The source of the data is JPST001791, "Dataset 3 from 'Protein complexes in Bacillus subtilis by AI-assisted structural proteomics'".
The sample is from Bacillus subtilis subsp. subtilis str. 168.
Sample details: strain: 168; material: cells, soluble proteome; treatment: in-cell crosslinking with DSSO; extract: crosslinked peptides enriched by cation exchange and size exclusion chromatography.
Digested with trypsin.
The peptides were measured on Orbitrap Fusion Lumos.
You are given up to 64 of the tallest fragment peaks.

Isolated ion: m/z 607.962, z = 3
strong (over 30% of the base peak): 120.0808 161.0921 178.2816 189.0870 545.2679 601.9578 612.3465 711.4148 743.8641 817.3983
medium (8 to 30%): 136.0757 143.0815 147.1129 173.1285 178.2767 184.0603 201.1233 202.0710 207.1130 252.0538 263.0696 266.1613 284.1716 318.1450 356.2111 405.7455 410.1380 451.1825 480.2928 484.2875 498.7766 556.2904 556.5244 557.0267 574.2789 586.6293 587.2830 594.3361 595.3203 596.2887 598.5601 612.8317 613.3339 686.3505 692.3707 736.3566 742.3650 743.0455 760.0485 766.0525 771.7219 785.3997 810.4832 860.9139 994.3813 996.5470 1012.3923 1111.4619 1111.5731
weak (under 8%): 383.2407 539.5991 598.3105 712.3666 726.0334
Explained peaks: 120.0808 [imm(F)]; 147.1129 [y1]; 161.0921 [a2]; 173.1285 [internal-TV-CO]; 189.0870 [b2]; 201.1233 [internal-TV]; 263.0696 [internal-DM(+15.99)]; 266.1613 [y2-H2O]; 284.1716 [y2]; 318.1450 [b3-H2O]; 356.2111 [y6^2+]; 383.2407 [y3]; 405.7455 [y7^2+]; 410.1380 [internal-FDM(+15.99)]; 451.1825 [b4]; 484.2875 [y4]; 498.7766 [y9^2+]; 545.2679 [y14^3+]; 556.2904 [y10^2+]; 574.2789 [y15^3+]; 586.6293 [p-CH4SO^3+]; 594.3361 [y5-H2O]; 595.3203 [y5-NH3]; 601.9578 [p-H2O^3+]; 612.3465 [y5]; 612.8317 [y11^2+]; 613.3339 [y11^2+ M+1]; 686.3505 [y12^2+]; 711.4148 [y6]; 743.8641 [y13^2+]; 785.3997 [y14-CH4SO^2+]; 810.4832 [y7]; 817.3983 [y14^2+]; 860.9139 [y15^2+]; 994.3813 [b9-H2O]; 996.5470 [y9]; 1012.3923 [b9]; 1111.4619 [b10]; 1111.5731 [y10]
First choice: TSFDM(+15.99)IDGEVVQTVHK
Match confidence: firm, 99%
Matched intensity: 73%
Backbone bonds with an ion: 14 of 15
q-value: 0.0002
Protein match: Surfactin synthase subunit 2 (srfAB, Q04747)
Organism: Bacillus subtilis
Neutral mass: 1820.864 Da
Residues the ladder does not order: G8-E9